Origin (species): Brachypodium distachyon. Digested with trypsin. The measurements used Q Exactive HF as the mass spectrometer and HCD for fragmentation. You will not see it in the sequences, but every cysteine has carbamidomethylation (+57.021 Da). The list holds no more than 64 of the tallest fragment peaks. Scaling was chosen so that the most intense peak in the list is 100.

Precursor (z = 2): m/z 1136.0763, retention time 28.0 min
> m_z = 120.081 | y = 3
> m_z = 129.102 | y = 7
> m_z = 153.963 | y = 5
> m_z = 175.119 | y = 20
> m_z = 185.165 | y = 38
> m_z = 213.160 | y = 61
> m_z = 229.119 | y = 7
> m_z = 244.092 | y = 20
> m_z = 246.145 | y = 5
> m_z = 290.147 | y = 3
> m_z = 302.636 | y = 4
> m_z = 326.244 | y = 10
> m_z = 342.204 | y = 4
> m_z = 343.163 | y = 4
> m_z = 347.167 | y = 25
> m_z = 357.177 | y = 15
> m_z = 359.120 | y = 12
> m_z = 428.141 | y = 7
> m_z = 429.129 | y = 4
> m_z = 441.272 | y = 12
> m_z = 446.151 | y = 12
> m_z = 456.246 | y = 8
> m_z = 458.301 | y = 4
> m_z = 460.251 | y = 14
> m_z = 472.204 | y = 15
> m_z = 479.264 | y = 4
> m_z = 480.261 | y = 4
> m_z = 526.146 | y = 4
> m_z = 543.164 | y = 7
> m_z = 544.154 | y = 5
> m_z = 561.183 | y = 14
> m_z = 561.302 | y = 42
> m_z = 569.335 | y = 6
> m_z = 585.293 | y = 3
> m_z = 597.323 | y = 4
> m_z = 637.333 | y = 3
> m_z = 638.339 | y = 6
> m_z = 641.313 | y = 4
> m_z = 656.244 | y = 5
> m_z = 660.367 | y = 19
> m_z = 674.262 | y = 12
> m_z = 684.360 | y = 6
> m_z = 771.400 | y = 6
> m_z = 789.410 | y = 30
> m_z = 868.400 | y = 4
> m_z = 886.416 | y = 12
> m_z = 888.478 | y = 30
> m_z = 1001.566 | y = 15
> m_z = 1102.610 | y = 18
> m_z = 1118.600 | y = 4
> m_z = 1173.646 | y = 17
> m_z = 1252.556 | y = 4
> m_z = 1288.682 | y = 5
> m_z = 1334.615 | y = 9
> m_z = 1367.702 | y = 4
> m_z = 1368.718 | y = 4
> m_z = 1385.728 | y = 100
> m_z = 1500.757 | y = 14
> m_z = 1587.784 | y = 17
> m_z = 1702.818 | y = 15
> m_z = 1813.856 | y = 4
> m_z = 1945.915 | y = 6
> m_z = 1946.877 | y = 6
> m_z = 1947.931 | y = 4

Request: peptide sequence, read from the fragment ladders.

With m/z 1136.0763 and charge 2+, the precursor has a neutral mass of 2270.138 Da.

y ions in order from the C-terminus, measured from water plus a proton (19.018):
y1 175.119: +156.101 = R
y2 290.147: +115.028 = D
y3 347.167: +57.020 = G
y4 460.251: +113.084 = L/I
y5 561.302: +101.051 = T
y6 660.367: +99.065 = V
y7 789.410: +129.043 = E
y8 888.478: +99.068 = V
y9 1001.566: +113.088 = L/I
y10 1102.610: +101.044 = T
y11 1173.646: +71.036 = A
y12 1288.682: +115.036 = D
y13 1385.728: +97.046 = P
y14 1500.757: +115.029 = D
y15 1587.784: +87.027 = S
y16 1702.818: +115.034 = D
y18 1945.915: +243.097 = a gap that fits D + Q, or E + N, or G + W (order open)
Delta mass, final y ion to intact peptide (MH+): 325.23 = an unresolved gap

Beginning at a proton (1.007), read the b ions from the N-terminus:
b2 213.160: +212.153 = a gap that fits L/I + V (order open)
b3 326.244: +113.084 = L/I
b4 441.272: +115.028 = D
b5 569.335: +128.063 = Q
b6 684.360: +115.025 = D
b8 886.416: +202.056 = a gap that fits D + S (order open)

Result: [212.153 Da]LDQDSDPDATLVEVTLGDR, incomplete where a mass is shown. Each L may be isoleucine.

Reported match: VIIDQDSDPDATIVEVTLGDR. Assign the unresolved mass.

212.153 Da is VI, whose residues add up to 212.152.
Calculated mass 2270.128 Da; observed 2270.138 Da.

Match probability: 99%
Identified fragments:
| m/z | ion |
|---|---|
| 175.12 | y1 |
| 185.17 | a2 |
| 213.16 | b2 |
| 229.12 | ID internal |
| 244.09 | DQ internal |
| 290.15 | y2 |
| 326.24 | b3 |
| 342.20 | IID internal |
| 347.17 | y3 |
| 357.18 | IDQ internal |
| 359.12 | DQD internal |
| 441.27 | b4 |
| 446.15 | DQDS internal |
| 460.25 | y4 |
| 472.20 | IDQD internal |
| 561.30 | y5 |
| 569.34 | b5 |
| 597.32 | PDATIV internal |
| 660.37 | y6 |
| 684.36 | b6 |
| 789.41 | y7 |
| 868.40 | b8-H2O |
| 886.42 | b8 |
| 888.48 | y8 |
| 1001.57 | y9 |
| 1102.61 | y10 |
| 1173.65 | y11 |
| 1288.68 | y12 |
| 1385.73 | y13 |
| 1500.76 | y14 |
| 1587.78 | y15 |
| 1702.82 | y16 |
| 1813.86 | y17-NH3 |
| 1945.92 | y18 |